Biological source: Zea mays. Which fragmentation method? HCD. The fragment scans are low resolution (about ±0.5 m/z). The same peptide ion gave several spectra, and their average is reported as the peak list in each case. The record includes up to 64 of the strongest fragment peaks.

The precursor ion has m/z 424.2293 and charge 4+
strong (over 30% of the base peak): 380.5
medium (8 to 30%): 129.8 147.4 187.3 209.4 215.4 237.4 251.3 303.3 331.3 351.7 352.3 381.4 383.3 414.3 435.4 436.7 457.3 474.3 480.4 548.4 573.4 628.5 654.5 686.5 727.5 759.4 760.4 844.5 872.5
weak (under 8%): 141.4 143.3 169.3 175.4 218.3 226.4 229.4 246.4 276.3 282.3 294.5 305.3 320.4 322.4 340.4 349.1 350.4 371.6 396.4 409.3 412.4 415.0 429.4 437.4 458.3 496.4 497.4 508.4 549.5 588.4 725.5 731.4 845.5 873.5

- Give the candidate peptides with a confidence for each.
  RYHMNGLPAGTIHVK
Confidence: 99%

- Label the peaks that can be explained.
  - 380.5: b6(2+)
- 457.3: b3
- 759.4: b6
- 351.7: b5(2+)
- 383.3: y3
- 436.7: b7(2+)
- 872.5: b7
- 654.5: y6
- 760.4: b6 isotope
- 303.3: b2-NH3
- 458.3: b3 isotope
- 246.4: y2
- 725.5: y7
- 496.4: y4
- 429.4: a3
- 731.4: a6
- 873.5: b7 isotope
- 320.4: b2
- 588.4: b4

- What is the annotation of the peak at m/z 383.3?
  At m/z 383.3: y3, corresponding to the last 3 residues (HVK), charge 1+.

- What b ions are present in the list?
  b2, b3, b4, b5, b6 and b7.

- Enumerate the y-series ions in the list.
  y2, y3, y4, y6 and y7.